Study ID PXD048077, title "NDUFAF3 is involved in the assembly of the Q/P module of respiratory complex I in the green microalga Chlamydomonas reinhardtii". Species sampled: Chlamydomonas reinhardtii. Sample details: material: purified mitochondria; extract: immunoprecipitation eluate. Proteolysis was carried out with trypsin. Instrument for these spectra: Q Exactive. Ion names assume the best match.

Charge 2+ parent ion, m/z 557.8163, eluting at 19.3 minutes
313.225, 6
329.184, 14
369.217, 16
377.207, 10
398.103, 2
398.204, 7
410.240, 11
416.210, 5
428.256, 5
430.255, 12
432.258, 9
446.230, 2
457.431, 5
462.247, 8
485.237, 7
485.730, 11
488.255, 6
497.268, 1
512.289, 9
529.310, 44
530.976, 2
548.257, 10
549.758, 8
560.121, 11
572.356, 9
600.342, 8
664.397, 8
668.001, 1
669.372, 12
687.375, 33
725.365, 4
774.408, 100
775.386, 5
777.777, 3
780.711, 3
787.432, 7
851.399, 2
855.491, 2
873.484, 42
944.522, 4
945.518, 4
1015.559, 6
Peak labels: 432.258 is y(4) | 529.310 is y(5) | 600.342 is y(6) | 687.375 is y(7) | 774.408 is y(8) | 873.484 is y(9) | 944.522 is y(10) | 1015.559 is y(11) | 428.256 is b(5) | 512.289 is y(5)-NH3 | 669.372 is y(7)-H2O | 410.240 is b(5)-H2O | 497.268 is b(6)-H2O | 329.184 is AAVS internal | 369.217 is SAPL internal | 945.518 is y(10) 13C
Top candidate: VAAVSSAPLSGR [99%]
Mods: none
Theoretical neutral mass: 1113.6142 Da
Mass error: +3.4 ppm
Cleavages seen: 8 of 11
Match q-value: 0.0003
Observed mass: 1113.618 Da